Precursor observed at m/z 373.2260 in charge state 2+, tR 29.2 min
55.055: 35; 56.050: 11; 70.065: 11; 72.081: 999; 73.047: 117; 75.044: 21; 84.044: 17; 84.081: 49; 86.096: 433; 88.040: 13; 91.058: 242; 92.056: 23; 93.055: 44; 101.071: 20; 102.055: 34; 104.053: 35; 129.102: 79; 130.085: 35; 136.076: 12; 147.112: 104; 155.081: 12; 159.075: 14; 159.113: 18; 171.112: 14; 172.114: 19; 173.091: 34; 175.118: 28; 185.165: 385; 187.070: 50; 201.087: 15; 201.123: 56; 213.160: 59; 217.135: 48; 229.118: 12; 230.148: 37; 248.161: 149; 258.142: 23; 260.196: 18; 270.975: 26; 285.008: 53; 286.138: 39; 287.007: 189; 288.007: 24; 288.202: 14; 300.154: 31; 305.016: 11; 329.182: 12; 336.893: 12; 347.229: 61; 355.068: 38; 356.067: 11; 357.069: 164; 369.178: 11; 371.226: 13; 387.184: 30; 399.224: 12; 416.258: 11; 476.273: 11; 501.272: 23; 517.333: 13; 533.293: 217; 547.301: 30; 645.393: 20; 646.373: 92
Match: VLGEVTK, probability 0.98
Error: -0.9 ppm | Explained intensity: 67% | Backbone bonds with an ion: 6 of 6 | Precursor neutral mass: 744.437 Da | Order not fixed by the main ion series: none
Labelled peaks:
55.055: 35 (?); 56.050: 11 (?); 70.065: 11 (?); 72.081: 999 (imm. V); 73.047: 117 (?); 75.044: 21 (?); 84.044: 17 (imm. E-H2O); 84.081: 49 (imm. K-NH3); 86.096: 433 (imm. L/I); 88.040: 13 (?); 91.058: 242 (?); 92.056: 23 (?); 93.055: 44 (?); 101.071: 20 (?); 102.055: 34 (imm. E); 104.053: 35 (?); 129.102: 79 (y1-H2O); 130.085: 35 (y1-NH3); 136.076: 12 (?); 147.112: 104 (y1); 155.081: 12 (?); 159.075: 14 (GE-CO internal); 159.113: 18 (?); 171.112: 14 (LG internal); 172.114: 19 (?); 173.091: 34 (?); 175.118: 28 (?); 185.165: 385 (a2); 187.070: 50 (GE internal); 201.087: 15 (?); 201.123: 56 (VT internal); 213.160: 59 (b2); 217.135: 48 (?); 229.118: 12 (EV internal); 230.148: 37 (y2-H2O); 248.161: 149 (y2); 258.142: 23 (y5-H2O++); 260.196: 18 (?); 270.975: 26 (?); 285.008: 53 (?); 286.138: 39 (GEV internal); 287.007: 189 (?); 288.007: 24 (?); 288.202: 14 (?); 300.154: 31 (LGE internal); 305.016: 11 (?); 329.182: 12 (?); 336.893: 12 (?); 347.229: 61 (y3); 355.068: 38 (?); 356.067: 11 (?); 357.069: 164 (?); 369.178: 11 (?); 371.226: 13 (a4); 387.184: 30 (?); 399.224: 12 (b4); 416.258: 11 (?); 476.273: 11 (y4); 501.272: 23 (?); 517.333: 13 (?); 533.293: 217 (y5); 547.301: 30 (?); 645.393: 20 (?); 646.373: 92 (y6)

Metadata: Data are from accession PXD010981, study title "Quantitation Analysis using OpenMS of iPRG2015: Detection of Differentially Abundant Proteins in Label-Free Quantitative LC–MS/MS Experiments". Species: Saccharomyces cerevisiae. Experimental condition: strain: S288c (ATCC 204508); material: tryptic digest of whole cells with spiked-in protein digests; spike-in mixture: sample 1. enzyme=trypsin. Run on Q Exactive, fragmented with HCD.